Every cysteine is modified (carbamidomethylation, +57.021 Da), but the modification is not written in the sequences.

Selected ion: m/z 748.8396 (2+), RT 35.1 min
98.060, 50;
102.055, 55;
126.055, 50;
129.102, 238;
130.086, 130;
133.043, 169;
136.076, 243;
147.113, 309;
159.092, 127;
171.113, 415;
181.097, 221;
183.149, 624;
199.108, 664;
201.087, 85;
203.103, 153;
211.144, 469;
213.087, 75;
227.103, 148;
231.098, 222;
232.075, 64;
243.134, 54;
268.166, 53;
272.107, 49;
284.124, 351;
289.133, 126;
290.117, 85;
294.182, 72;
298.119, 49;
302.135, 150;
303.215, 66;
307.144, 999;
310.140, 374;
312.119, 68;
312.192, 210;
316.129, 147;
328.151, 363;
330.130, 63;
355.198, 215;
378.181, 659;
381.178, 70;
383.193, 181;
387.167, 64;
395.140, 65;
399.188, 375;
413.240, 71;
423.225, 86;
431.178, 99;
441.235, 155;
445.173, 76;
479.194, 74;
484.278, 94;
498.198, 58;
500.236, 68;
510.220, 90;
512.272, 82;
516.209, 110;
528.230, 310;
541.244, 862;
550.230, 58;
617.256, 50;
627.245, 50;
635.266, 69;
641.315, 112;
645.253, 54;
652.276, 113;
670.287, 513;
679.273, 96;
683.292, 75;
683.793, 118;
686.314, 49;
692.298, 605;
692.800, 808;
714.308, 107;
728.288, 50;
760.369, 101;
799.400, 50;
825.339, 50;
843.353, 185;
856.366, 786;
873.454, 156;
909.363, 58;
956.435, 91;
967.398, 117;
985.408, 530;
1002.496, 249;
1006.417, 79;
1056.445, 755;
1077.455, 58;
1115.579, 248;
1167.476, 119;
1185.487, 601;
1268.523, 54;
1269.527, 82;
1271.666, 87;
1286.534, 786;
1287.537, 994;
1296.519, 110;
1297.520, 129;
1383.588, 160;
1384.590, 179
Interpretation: LPTEAEWEYACK 0.99
PTMs: only the fixed ones | Elemental formula: C67H97N15O22S | Precursor mass error: -0.5 ppm | Intensity explained: 85% | Bond coverage: 11 of 11 | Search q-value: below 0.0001 | Precursor neutral mass: 1495.665 Da | Residues whose order the peaks leave open: none
Peak assignments:
ion	m/z
y1	147.113
y2	307.144
y3	378.181
y4	541.244
y5	670.287
y6	856.366
y7	985.408
y8	1056.445
y9	1185.487
y10	1286.534
y11	1383.588
y11++	692.298
b2	211.144
b3	312.192
b4	441.235
b5	512.272
b6	641.315
b8	956.435
y1-H2O	129.102
y1-NH3	130.086
y2-H2O	289.133
y2-NH3	290.117
y5-H2O	652.276
y7-H2O	967.398
y9-H2O	1167.476
y10-H2O	1268.523
y11-H2O++	683.292
b3-H2O	294.182
b4-H2O	423.225
a2	183.149
a4	413.240
a5	484.278
int PT-CO	171.113
int PT-H2O	181.097
int PT	199.108
int EA	201.087
int TE-CO	203.103
int TE-H2O	213.087
int TE	231.098
int AC	232.075
int TEA-H2O	284.124
int EW-H2O	298.119
int TEA	302.135
int PTE-H2O	310.140
int EAE-H2O	312.119
int EW	316.129
int PTE	328.151
int EAE	330.130
int AEW	387.167
int YAC	395.140
int PTEA	399.188
int TEAE	431.178
int EWE	445.173
int WEY	479.194
int EAEW	516.209
int PTEAE	528.230
int WEYA	550.230
int PTEAEW	714.308
imm(E)	102.055
imm(C(cam))	133.043
imm(Y)	136.076
imm(W)	159.092
y11-H2O++ isotope	683.793
y11++ isotope	692.800
y10-H2O isotope	1269.527
y10 isotope	1287.537
y11 isotope	1384.590

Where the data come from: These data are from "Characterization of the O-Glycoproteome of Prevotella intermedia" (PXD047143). Derived from Prevotella intermedia ATCC 25611 = DSM 20706. Sample conditions: strain: ATCC 25611. Protein cleavage by trypsin. The spectra were recorded on Orbitrap Fusion Lumos.